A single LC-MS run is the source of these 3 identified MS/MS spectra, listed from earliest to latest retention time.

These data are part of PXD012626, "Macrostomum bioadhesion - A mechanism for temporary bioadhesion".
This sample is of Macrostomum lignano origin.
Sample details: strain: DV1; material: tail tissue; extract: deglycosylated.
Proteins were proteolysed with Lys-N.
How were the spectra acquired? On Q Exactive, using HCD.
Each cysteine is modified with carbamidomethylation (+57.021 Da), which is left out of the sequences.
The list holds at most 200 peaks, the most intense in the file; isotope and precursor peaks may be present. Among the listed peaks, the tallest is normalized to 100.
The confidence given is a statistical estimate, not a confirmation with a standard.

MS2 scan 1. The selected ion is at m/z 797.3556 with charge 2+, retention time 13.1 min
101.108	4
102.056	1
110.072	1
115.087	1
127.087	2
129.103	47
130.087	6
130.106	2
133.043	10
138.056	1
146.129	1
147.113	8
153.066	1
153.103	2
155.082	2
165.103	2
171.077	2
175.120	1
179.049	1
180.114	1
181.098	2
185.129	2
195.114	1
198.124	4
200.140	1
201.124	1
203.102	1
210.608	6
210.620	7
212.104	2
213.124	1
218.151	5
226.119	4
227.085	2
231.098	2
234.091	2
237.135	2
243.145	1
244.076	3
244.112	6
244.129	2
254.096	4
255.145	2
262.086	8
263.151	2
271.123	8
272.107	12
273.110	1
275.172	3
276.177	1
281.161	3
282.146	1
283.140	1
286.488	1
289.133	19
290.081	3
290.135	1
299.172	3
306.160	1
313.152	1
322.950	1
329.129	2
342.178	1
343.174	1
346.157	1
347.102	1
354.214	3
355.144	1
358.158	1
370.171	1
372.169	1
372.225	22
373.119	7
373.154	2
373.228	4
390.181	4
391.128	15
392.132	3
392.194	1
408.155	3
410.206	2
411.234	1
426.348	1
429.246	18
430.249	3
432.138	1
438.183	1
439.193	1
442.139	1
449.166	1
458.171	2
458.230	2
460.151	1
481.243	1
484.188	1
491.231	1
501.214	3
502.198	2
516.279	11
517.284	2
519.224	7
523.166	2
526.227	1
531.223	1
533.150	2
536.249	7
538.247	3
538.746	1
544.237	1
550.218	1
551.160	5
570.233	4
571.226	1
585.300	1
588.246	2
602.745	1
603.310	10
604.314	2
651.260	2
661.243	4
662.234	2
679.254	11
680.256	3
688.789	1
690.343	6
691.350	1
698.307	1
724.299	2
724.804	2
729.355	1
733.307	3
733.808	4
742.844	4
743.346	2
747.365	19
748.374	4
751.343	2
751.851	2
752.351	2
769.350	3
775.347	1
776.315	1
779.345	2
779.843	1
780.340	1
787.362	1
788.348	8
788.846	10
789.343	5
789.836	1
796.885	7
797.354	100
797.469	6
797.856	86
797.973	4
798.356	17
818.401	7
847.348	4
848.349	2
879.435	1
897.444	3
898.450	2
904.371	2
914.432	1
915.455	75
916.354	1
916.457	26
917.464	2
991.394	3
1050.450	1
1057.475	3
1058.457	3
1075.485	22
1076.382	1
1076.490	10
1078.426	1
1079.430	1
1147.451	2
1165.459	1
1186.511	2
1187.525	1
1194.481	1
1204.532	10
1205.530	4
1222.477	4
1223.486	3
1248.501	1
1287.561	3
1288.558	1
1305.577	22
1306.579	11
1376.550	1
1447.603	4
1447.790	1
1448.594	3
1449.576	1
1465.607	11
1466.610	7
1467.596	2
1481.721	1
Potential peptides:
1. KCTECPAGSSSGPGAK - almost certain
Modified residues: only the fixed ones
Calculated monoisotopic mass: 1592.6923 Da
Mass error: +2.7 ppm
Peaks accounted for: {"147.113": "y(1) +K", "218.151": "y(2) +A", "275.172": "y(3) +G", "372.225": "y(4) +P", "429.246": "y(5) +G", "516.279": "y(6) +S", "603.310": "y(7) +S", "690.343": "y(8) +S", "747.365": "y(9) +G", "818.401": "y(10) +A", "915.455": "y(11) +P", "458.230": "y(11)^2+", "1075.485": "y(12) +C", "538.247": "y(12)^2+", "1204.532": "y(13) +E", "1305.577": "y(14) +T", "1465.607": "y(15) +C", "733.307": "y(15)^2+", "289.133": "b(2) +KC", "390.181": "b(3) +T", "519.224": "b(4) +E", "679.254": "b(5) +C", "776.315": "b(6) +P", "847.348": "b(7) +A", "904.371": "b(8) +G", "991.394": "b(9) +S", "1078.426": "b(10) +S", "1165.459": "b(11) +S", "1222.477": "b(12) +G", "1376.550": "b(14) +PG", "688.789": "b(14)^2+", "1447.603": "b(15) +A", "724.299": "b(15)^2+", "129.103": "y(1)-H2O", "130.087": "y(1)-NH3", "200.140": "y(2)-H2O", "201.124": "y(2)-NH3", "354.214": "y(4)-H2O", "585.300": "y(7)-H2O", "729.355": "y(9)-H2O", "897.444": "y(11)-H2O", "1057.475": "y(12)-H2O", "1058.457": "y(12)-NH3", "1186.511": "y(13)-H2O", "1287.561": "y(14)-H2O", "271.123": "b(2)-H2O", "272.107": "b(2)-NH3", "372.169": "b(3)-H2O", "373.154": "b(3)-NH3", "501.214": "b(4)-H2O", "502.198": "b(4)-NH3", "661.243": "b(5)-H2O", "662.234": "b(5)-NH3", "1147.451": "b(11)-H2O", "602.745": "b(12)-H2O^2+", "101.108": "a(1)", "491.231": "a(4)", "651.260": "a(5)", "788.348": "parent-H2O^2+", "788.846": "parent-NH3^2+", "797.354": "parent^2+", "127.087": "GP-CO internal", "155.082": "GP internal", "203.102": "TE-CO internal", "212.104": "GPG internal", "226.119": "PAG internal", "231.098": "TE internal", "234.091": "CT-CO internal", "244.076": "CT-H2O internal", "262.086": "CT internal", "283.140": "GPGA internal", "290.081": "EC internal", "313.152": "PAGS internal", "329.129": "CPA internal", "373.119": "CTE-H2O internal", "391.128": "CTE internal", "458.171": "ECPA internal", "551.160": "CTEC internal", "102.056": "Imm-E", "133.043": "Imm-C(cam)", "130.106": "y(1)-H2O isotope", "273.110": "b(2)-NH3 isotope", "276.177": "y(3) isotope", "290.135": "b(2) isotope", "373.228": "y(4) isotope", "392.132": "CTE internal isotope", "430.249": "y(5) isotope", "517.284": "y(6) isotope", "538.746": "y(12)^2+ isotope", "604.314": "y(7) isotope", "680.256": "b(5) isotope", "691.350": "y(8) isotope", "724.804": "b(15)^2+ isotope", "733.808": "y(15)^2+ isotope", "748.374": "y(9) isotope", "789.343": "parent-NH3^2+ isotope", "797.856": "parent^2+ isotope", "798.356": "parent^2+ 2nd isotope", "848.349": "b(7) isotope", "898.450": "y(11)-H2O isotope", "916.457": "y(11) isotope", "917.464": "y(11) 2nd isotope", "1076.490": "y(12) isotope", "1079.430": "b(10) isotope", "1205.530": "y(13) isotope", "1223.486": "b(12) isotope", "1288.558": "y(14)-H2O isotope", "1306.579": "y(14) isotope", "1448.594": "b(15) isotope", "1466.610": "y(15) isotope"}

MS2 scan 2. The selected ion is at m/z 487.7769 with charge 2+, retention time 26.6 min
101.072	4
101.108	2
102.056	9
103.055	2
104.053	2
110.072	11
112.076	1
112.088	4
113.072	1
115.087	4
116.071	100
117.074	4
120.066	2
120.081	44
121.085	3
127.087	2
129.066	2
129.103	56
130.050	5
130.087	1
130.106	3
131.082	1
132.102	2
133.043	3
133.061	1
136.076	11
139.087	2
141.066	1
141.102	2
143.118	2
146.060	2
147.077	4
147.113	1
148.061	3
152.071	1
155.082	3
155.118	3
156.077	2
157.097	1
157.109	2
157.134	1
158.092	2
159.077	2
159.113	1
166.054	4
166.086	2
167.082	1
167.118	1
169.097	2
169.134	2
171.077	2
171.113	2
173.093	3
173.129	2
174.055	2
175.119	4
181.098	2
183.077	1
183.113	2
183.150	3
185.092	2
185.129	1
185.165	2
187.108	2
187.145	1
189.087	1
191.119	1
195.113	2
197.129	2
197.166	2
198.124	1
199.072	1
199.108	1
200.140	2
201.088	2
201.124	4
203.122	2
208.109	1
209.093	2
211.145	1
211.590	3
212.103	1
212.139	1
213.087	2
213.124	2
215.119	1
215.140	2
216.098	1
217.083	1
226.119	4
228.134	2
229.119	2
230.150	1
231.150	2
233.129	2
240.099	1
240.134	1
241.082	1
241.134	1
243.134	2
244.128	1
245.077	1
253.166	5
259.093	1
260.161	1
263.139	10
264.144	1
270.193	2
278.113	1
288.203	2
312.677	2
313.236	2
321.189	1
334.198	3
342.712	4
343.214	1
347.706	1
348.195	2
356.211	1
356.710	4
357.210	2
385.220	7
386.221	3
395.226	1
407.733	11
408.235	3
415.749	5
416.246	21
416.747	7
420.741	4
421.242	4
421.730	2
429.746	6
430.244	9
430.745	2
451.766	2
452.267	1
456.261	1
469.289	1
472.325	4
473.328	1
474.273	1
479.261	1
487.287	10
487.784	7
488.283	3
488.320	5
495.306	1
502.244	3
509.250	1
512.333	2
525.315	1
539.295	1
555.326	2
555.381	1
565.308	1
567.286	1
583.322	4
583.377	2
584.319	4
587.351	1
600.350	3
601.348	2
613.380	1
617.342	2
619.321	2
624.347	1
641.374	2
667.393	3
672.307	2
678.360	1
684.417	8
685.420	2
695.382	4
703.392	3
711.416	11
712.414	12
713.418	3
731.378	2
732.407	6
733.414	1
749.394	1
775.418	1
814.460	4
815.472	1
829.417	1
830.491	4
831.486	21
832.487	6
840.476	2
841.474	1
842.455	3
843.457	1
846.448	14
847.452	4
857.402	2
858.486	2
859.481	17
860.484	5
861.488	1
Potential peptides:
1. KNLREAFP - almost certain
Modified residues: none
Calculated monoisotopic mass: 973.5345 Da
Mass error: +4.9 ppm
Peaks accounted for: {"116.071": "y(1) +P", "263.139": "y(2) +F", "619.321": "y(5) +REA", "732.407": "y(6) +L", "846.448": "y(7) +N", "512.333": "b(4)", "641.374": "b(5) +E", "321.189": "b(5)^2+", "712.414": "b(6) +A", "356.710": "b(6)^2+", "859.481": "b(7) +F", "430.244": "b(7)^2+", "829.417": "y(7)-NH3", "226.119": "b(2)-NH3", "495.306": "b(4)-NH3", "624.347": "b(5)-NH3", "312.677": "b(5)-NH3^2+", "695.382": "b(6)-NH3", "347.706": "b(6)-H2O^2+", "348.195": "b(6)-NH3^2+", "842.455": "b(7)-NH3", "421.730": "b(7)-NH3^2+", "101.108": "a(1)", "613.380": "a(5)", "684.417": "a(6)", "831.486": "a(7)", "479.261": "parent-NH3^2+", "173.093": "EA-CO internal", "183.077": "EA-H2O internal", "200.140": "NL-CO internal", "201.088": "EA internal", "228.134": "NL internal", "270.193": "LR internal", "102.056": "Imm-E", "112.088": "Imm-R-NH3", "120.081": "Imm-F", "117.074": "y(1) isotope", "121.085": "Imm-F isotope", "264.144": "y(2) isotope", "357.210": "b(6)^2+ isotope", "430.745": "b(7)^2+ isotope", "685.420": "a(6) isotope", "713.418": "b(6) isotope", "733.414": "y(6) isotope", "832.487": "a(7) isotope", "843.457": "b(7)-NH3 isotope", "847.452": "y(7) isotope", "860.484": "b(7) isotope", "861.488": "b(7) 2nd isotope"}

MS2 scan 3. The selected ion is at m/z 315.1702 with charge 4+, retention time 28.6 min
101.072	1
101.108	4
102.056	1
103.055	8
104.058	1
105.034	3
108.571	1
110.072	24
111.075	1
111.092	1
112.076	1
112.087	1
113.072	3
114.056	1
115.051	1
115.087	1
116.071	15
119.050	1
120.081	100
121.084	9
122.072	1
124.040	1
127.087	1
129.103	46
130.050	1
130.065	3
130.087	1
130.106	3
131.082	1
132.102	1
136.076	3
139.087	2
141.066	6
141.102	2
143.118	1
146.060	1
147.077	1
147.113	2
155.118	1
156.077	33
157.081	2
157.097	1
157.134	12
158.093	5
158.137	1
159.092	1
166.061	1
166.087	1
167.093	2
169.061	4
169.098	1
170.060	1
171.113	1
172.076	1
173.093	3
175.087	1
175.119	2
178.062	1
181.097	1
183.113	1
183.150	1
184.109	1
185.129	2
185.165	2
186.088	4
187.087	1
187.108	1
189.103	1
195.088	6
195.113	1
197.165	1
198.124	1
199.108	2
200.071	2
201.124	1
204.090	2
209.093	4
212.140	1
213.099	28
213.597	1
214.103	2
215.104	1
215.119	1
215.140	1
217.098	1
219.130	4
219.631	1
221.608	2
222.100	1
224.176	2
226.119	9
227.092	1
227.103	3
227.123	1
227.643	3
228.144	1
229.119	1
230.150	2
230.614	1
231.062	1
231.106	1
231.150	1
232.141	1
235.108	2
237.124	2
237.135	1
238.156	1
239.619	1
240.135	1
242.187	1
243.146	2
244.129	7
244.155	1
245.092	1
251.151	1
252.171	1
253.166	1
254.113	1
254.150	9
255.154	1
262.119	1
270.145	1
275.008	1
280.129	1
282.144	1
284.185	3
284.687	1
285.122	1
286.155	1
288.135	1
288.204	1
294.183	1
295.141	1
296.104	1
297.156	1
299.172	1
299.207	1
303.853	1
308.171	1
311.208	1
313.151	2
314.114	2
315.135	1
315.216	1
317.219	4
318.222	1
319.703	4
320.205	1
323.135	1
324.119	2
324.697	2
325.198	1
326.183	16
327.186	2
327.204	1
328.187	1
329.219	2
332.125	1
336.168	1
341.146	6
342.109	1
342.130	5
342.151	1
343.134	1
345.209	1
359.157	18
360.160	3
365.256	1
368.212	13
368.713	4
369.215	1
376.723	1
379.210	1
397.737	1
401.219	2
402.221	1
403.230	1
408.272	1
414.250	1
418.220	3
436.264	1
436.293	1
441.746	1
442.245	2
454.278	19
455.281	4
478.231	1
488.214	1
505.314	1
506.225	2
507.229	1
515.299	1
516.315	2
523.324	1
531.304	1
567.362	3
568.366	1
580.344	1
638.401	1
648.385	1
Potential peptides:
1. KDDFNAIKLGH - almost certain
Modified residues: none
Calculated monoisotopic mass: 1256.6513 Da
Mass error: +0.3 ppm
Peaks accounted for: {"156.077": "y(1) +H", "213.099": "y(2) +G", "326.183": "y(3) +L", "454.278": "y(4) +K", "227.643": "y(4)^2+", "567.362": "y(5) +I", "284.185": "y(5)^2+", "638.401": "y(6) +A", "319.703": "y(6)^2+", "376.723": "y(7)^2+ +N", "244.129": "b(2) +KD", "359.157": "b(3) +D", "506.225": "b(4) +F", "195.088": "y(2)-H2O", "308.171": "y(3)-H2O", "436.264": "y(4)-H2O", "219.130": "y(4)-NH3^2+", "368.212": "y(7)-NH3^2+", "441.746": "y(8)-NH3^2+", "226.119": "b(2)-H2O", "227.103": "b(2)-NH3", "114.056": "b(2)-NH3^2+", "341.146": "b(3)-H2O", "342.130": "b(3)-NH3", "488.214": "b(4)-H2O", "101.108": "a(1)", "478.231": "a(4)", "143.118": "LG-CO internal", "157.134": "AI-CO internal", "158.093": "NA-CO internal", "171.113": "LG internal", "185.129": "AI internal", "186.088": "NA internal", "231.062": "DD internal", "242.187": "IK internal", "262.119": "FN internal", "299.172": "NAI internal", "299.207": "KLG internal", "110.072": "Imm-H", "120.081": "Imm-F", "111.075": "Imm-H isotope", "121.084": "Imm-F isotope", "157.081": "y(1) isotope", "158.137": "AI-CO internal isotope", "214.103": "y(2) isotope", "219.631": "y(4)-NH3^2+ isotope", "227.123": "b(2)-H2O isotope", "228.144": "y(4)^2+ isotope", "284.687": "y(5)^2+ isotope", "320.205": "y(6)^2+ isotope", "327.186": "y(3) isotope", "342.151": "b(3)-H2O isotope", "343.134": "b(3)-NH3 isotope", "360.160": "b(3) isotope", "368.713": "y(7)-NH3^2+ isotope", "369.215": "y(7)-NH3^2+ 2nd isotope", "455.281": "y(4) isotope", "507.229": "b(4) isotope", "568.366": "y(5) isotope"}